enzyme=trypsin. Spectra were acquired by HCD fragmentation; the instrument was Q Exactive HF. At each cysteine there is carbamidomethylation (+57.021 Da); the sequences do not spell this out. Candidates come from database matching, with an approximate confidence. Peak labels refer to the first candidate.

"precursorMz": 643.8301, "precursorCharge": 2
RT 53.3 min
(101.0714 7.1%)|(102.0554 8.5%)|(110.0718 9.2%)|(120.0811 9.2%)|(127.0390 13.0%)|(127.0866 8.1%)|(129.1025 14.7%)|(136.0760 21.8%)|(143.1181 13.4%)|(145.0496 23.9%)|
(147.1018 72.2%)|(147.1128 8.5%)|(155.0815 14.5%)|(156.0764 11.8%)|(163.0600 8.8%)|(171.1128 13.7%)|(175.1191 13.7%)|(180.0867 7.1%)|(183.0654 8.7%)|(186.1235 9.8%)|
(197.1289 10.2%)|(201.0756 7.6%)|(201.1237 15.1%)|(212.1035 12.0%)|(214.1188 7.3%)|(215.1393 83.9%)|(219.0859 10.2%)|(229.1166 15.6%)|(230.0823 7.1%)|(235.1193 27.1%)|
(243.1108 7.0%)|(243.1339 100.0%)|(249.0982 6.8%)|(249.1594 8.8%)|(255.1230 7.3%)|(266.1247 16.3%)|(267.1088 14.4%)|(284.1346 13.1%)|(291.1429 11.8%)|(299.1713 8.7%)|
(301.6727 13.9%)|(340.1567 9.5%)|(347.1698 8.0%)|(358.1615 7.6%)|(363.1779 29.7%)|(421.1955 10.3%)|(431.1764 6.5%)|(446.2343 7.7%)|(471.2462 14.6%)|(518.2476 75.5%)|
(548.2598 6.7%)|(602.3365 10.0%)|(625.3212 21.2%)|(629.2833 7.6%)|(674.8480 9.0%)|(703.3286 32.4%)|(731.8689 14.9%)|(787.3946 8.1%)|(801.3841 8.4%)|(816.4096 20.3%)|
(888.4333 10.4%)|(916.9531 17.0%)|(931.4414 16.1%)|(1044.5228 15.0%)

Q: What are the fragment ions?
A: 156.0764 (y1 +H) | 284.1346 (y2 +Q) | 421.1955 (y3 +H) | 518.2476 (y4 +P) | 703.3286 (y6 +GQ) | 816.4096 (y7 +L) | 931.4414 (y8 +D) | 1044.5228 (y9 +L) | 243.1339 (b2 +LE) | 471.2462 (b4 +LD) | 266.1247 (y2-H2O) | 267.1088 (y2-NH3) | 629.2833 (y5-NH3) | 215.1393 (a2) | 299.1713 (int LGQ) | 358.1615 (int ELD) | 363.1779 (int QPH) | 101.0714 (imm. Q) | 102.0554 (imm. E) | 110.0718 (imm. H)

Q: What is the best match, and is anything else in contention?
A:
1. LELDLGQPHQH - almost certain, 99%

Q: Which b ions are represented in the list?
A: b2 and b4.